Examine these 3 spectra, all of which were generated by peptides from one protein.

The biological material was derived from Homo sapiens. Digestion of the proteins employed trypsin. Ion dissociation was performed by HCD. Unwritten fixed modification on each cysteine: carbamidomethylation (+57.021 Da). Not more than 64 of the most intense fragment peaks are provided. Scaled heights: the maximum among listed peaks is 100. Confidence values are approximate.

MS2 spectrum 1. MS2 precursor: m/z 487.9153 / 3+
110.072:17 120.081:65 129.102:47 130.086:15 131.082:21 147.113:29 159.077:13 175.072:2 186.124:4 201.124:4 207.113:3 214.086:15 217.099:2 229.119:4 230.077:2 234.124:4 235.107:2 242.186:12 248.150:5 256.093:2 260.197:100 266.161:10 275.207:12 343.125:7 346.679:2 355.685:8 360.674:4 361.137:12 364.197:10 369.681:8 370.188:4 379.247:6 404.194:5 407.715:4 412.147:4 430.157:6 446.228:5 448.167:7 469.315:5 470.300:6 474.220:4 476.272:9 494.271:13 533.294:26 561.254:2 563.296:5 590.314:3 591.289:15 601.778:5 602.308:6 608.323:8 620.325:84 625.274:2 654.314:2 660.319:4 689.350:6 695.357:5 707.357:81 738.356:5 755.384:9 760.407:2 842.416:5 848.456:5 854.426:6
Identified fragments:
m/z 110.07: imm. H
m/z 120.08: imm. F
m/z 129.10: y1-H2O
m/z 130.09: y1-NH3
m/z 131.08: int GT-CO
m/z 147.11: y1
m/z 159.08: int GT
m/z 175.07: int SS
m/z 201.12: int ID-CO
m/z 207.11: int FS-CO
m/z 217.10: int FS-H2O
m/z 229.12: int ID
m/z 230.08: int DN
m/z 235.11: int FS
m/z 242.19: y2-H2O
m/z 248.15: b2-H2O
m/z 260.20: y2
m/z 266.16: b2
m/z 361.14: int SGTD
m/z 369.68: b6-NH3(2+)
m/z 379.25: b3
m/z 476.27: y4
m/z 494.27: b4
m/z 533.29: y5
m/z 591.29: b5-NH3
m/z 601.78: b11(2+)
m/z 620.33: y6
m/z 689.35: y7-H2O
m/z 707.36: y7
m/z 738.36: b6-NH3
m/z 755.38: b6
m/z 842.42: b7
m/z 854.43: y8
First choice: HKIDNFSSGTDIK
Estimated probability: 0.99

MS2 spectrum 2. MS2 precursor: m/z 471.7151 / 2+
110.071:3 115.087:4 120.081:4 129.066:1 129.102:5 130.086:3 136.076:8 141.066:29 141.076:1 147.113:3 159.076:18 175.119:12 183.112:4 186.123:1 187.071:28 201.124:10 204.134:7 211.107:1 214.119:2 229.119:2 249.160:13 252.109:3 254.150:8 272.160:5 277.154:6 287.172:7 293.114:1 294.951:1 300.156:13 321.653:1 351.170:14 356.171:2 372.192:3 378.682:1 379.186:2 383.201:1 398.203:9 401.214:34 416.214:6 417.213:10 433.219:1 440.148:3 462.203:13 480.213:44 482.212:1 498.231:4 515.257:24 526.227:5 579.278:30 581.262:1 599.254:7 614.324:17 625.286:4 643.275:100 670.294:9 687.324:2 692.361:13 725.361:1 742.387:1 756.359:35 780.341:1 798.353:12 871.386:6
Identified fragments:
m/z 129.10: y1-H2O
m/z 130.09: y1-NH3
m/z 136.08: imm. Y
m/z 147.11: y1
m/z 159.08: a2
m/z 186.12: y2-H2O
m/z 187.07: b2
m/z 201.12: int DI-CO
m/z 204.13: y2
m/z 229.12: int DI
m/z 249.16: int IY-CO
m/z 272.16: a3
m/z 277.15: int IY
m/z 287.17: y3-CH4SO
m/z 293.11: int YE
m/z 300.16: b3
m/z 351.17: y3
m/z 378.68: y6(2+)
m/z 416.21: y4-CH4SO
m/z 440.15: int YEM(ox)
m/z 462.20: y4-H2O
m/z 480.21: y4
m/z 579.28: y5-CH4SO
m/z 643.28: y5
m/z 692.36: y6-CH4SO
m/z 756.36: y6
m/z 871.39: y7
First choice: ADIYEM(ox)GK
Estimated probability: 0.99

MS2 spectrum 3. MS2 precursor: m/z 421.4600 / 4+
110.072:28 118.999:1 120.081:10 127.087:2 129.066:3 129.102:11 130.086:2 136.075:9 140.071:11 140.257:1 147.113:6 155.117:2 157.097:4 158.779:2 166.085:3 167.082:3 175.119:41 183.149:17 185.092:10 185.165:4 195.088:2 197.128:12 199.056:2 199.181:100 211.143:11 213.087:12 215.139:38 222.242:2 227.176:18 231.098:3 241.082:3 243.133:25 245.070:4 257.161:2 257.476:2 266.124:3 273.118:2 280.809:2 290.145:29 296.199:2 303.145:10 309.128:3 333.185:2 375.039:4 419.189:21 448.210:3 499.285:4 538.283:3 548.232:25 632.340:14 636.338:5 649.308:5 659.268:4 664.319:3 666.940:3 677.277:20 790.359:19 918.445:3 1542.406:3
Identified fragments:
m/z 110.07: imm. H
m/z 175.12: y1
m/z 195.09: int GH
m/z 199.18: a2
m/z 213.09: int ET-H2O
m/z 215.14: int IE-CO
m/z 227.18: b2
m/z 231.10: int ET
m/z 243.13: int IE
m/z 273.12: y2-NH3
m/z 290.15: y2
m/z 309.13: int NGH
m/z 419.19: y3
m/z 548.23: y4
m/z 659.27: y5-H2O
m/z 664.32: y11(2+)
m/z 677.28: y5
m/z 790.36: y6
First choice: IIETNGHKIEEEDR
Estimated probability: 0.90

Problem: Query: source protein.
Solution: Serine/threonine-protein phosphatase 2A regulatory subunit B'' subunit alpha (PPP2R3A, Q06190).

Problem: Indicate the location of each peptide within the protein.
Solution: HKIDNFSSGTDIK (218-230), IIETNGHKIEEEDR (575-588), ADIYEMGK (744-751).

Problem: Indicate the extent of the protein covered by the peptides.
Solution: The sequence coverage is 35 of 1150 residues, equal to 3%.